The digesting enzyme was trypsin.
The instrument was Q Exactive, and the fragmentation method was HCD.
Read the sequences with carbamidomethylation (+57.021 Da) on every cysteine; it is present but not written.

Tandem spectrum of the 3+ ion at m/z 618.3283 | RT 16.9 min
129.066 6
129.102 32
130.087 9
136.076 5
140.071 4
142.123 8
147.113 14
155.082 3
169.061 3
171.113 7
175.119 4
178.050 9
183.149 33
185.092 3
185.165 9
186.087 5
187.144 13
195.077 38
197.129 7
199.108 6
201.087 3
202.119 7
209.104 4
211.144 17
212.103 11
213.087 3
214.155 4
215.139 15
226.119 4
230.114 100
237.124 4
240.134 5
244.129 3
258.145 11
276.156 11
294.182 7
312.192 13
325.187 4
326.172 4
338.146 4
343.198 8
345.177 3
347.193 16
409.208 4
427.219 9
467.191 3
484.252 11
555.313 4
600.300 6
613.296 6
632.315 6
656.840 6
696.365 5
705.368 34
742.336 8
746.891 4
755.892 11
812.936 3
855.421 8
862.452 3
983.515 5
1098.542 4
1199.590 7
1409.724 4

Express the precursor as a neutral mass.
1851.963 Da, obtained as 3 × (m/z − 1.00728).

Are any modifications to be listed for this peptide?
Yes - deamidation on Q11.

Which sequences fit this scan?
- TQITPLTDKIQ(+0.98)EHAEK	0.99

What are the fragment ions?
m/z 147.11: y1
m/z 276.16: y2
m/z 347.19: y3
m/z 484.25: y4
m/z 613.30: y5
m/z 742.34: y6
m/z 855.42: y7
m/z 983.52: y8
m/z 1098.54: y9
m/z 1199.59: y10
m/z 600.30: y10++
m/z 656.84: y11++
m/z 1409.72: y12
m/z 705.37: y12++
m/z 755.89: y13++
m/z 230.11: b2
m/z 343.20: b3
m/z 129.10: y1-H2O
m/z 130.09: y1-NH3
m/z 258.15: y2-H2O
m/z 696.37: y12-H2O++
m/z 746.89: y13-H2O++
m/z 212.10: b2-H2O
m/z 213.09: b2-NH3
m/z 325.19: b3-H2O
m/z 326.17: b3-NH3
m/z 427.22: b4-NH3
m/z 202.12: a2
m/z 171.11: internal TP-CO
m/z 183.15: internal PL-CO
m/z 187.14: internal IT-CO
m/z 197.13: internal IT-H2O
m/z 199.11: internal TP
m/z 201.09: internal AE
m/z 209.10: internal HA
m/z 211.14: internal PL
m/z 215.14: internal IT
m/z 244.13: internal DK
m/z 294.18: internal ITP-H2O
m/z 312.19: internal ITP
m/z 338.15: internal EHA
m/z 345.18: internal TDK
m/z 467.19: internal Q(+0.98)EHA
m/z 555.31: internal PLTDK

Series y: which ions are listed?
y1, y2, y3, y4, y5, y6, y7, y8, y9, y10, y11, y12 and y13.

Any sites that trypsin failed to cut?
Missed cleavage count: 1; located after K9.

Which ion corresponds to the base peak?
The peak at m/z 230.114 comes from b2, that is, the first 2 residues (TQ), charge 1+.